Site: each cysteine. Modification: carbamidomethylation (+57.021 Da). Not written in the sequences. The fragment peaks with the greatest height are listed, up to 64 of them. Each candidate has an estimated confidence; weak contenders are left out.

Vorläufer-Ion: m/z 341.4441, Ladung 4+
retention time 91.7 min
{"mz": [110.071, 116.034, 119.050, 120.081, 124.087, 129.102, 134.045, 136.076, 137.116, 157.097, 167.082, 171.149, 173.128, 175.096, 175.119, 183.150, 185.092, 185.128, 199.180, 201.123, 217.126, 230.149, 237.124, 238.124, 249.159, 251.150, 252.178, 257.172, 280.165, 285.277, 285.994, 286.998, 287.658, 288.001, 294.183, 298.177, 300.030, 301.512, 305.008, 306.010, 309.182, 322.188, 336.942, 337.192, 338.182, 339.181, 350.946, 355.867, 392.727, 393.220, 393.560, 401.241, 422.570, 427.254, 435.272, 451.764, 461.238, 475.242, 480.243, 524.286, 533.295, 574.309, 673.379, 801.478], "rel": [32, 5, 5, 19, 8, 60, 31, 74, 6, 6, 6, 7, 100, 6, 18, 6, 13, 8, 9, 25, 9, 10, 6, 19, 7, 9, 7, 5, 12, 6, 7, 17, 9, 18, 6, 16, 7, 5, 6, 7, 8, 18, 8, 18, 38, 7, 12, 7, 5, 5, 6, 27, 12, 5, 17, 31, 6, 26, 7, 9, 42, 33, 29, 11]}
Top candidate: PSLYTKVVHYR
Posterior probability: 99%
Mods: none; Explained intensity: 64%; Backbone bonds with an ion: 10 of 10; Protein: Prostate-specific antigen (KLK3, P07288); Protein positions: 240-250; Species: Homo sapiens
Fragment assignments: internal SL-28 173.128 | immonium Y 136.076 | y(8)^2 533.295 | y(2) 338.182 | y(4) 574.309 | immonium H 110.071 | y(7)^2 451.764 | y(5) 673.379 | y(6)^2 401.241 | y(3) 475.242 | internal SL 201.123 | y(3)^2 238.124 | y(5)^2 337.192 | y(1) 175.119 | b(3) 298.177 | b(2) 185.092 | b(3)-18 280.165 | y(10)^3 422.570 | y(6) 801.478 | internal TK 230.149 | y(8)-18^2 524.286 | y(4)^2 287.658 | p-18^4 336.942 | y(8)^3 355.867 | a(2) 157.097 | y(9)^3 393.560 | b(4) 461.238 | b(2)-18 167.082 | y(6)-17^2 392.727 | y(7)^3 301.512

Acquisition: Sampled organism(s): Homo sapiens. Digest: trypsin. MS/MS fragmentation: HCD.